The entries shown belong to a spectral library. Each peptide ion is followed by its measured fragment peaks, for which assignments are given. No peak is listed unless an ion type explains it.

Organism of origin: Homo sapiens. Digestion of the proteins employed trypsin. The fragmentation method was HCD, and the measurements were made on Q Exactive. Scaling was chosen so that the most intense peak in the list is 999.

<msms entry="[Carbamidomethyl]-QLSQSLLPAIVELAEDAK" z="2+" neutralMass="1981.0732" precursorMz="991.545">
<masses>147.113 158.092 186.086 200.139 201.123 218.149 271.175 282.144 282.180 285.119 299.171 303.129 368.191 369.176 381.251 386.204 462.214 497.239 510.290 533.255 583.285 584.268 601.287 623.375 646.339 696.363 757.366 775.386 874.449 1155.625 1268.705 1468.823 1683.896</masses>
<heights>90 205 46 78 205 183 486 502 250 286 251 62 58 379 82 73 49 72 184 213 75 267 61 89 187 82 56 108 92 999 243 74 63</heights>
<assignment>"y1" "a1" "b1" "y2-H2O" "y2-NH3" "y2" "a2" "b2-NH3" "int(LPA)" "int(SQS-H2O)" "b2" "int(SQS)" "b3-H2O" "b3-NH3" "int(PAIV)" "b3" "y4" "b4-NH3" "int(PAIVE)" "y5" "b5-H2O" "b5-NH3" "b5" "int(PAIVEL)" "y6" "b6-H2O" "y7-H2O" "y7" "y8" "y11" "y12" "y14" "y16"</assignment>
</msms>
Match confidence: 90%